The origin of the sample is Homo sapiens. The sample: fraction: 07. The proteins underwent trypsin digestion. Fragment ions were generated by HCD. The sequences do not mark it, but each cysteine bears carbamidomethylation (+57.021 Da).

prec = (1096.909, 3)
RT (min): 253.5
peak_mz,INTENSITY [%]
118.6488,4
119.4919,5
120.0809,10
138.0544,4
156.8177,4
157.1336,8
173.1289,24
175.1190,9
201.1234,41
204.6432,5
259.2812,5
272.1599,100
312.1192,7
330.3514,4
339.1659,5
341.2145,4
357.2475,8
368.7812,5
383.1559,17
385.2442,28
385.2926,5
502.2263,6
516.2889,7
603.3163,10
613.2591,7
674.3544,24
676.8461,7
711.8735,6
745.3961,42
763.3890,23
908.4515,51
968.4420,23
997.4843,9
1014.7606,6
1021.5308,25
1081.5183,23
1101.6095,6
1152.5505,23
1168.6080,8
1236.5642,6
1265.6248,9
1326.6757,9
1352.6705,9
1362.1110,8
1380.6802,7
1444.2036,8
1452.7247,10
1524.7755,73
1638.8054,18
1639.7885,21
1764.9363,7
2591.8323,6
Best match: TVAIPSGENQINQIALNPTGTFLYAASGNAVR picked at isotope +1 [leaning] or TVAIPSGENQINQIALN(deam)PTGTFLYAASGNAVR [doubtful]
Taxon: Homo sapiens
Peaks accounted for (first sequence): 120.0809 -> imm F; 173.1289 -> a2+; 175.1190 -> y1+; 201.1234 -> b2+; 272.1599 -> b3+; 357.2475 -> a4+; 385.2442 -> b4+; 516.2889 -> y5+; 603.3163 -> y6+; 613.2591 -> internal PSGENQ; 674.3544 -> y7+; 745.3961 -> y8+; 908.4515 -> y9+; 997.4843 -> b10+; 1021.5308 -> y10+; 1168.6080 -> y11+; 1326.6757 -> y13+; 1352.6705 -> b13+; 1524.7755 -> y15+; 1638.8054 -> y16+